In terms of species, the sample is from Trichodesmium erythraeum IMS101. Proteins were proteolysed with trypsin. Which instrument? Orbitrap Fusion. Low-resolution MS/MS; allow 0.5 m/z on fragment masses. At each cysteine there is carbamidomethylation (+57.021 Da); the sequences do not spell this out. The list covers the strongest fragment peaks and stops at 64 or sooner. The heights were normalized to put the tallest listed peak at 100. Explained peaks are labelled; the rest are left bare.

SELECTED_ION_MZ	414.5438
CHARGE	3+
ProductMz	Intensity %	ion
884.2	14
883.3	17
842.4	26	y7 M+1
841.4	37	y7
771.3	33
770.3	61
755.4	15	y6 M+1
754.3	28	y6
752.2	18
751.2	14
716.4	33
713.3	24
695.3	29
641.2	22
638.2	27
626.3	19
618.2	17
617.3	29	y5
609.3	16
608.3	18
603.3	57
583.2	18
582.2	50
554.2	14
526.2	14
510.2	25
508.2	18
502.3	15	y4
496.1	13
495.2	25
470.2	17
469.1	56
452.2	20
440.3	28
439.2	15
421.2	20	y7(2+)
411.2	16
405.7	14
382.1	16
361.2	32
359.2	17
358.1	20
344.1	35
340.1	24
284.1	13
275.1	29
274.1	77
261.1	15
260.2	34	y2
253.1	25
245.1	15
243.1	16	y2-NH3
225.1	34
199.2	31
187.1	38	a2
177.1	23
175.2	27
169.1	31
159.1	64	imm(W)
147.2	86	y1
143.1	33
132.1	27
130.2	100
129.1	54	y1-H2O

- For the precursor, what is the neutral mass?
  It is 1240.610 Da, since (m/z − 1.00728) × 3 gives that value.

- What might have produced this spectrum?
  VDWSHDELLK
Reliability: confident, 99%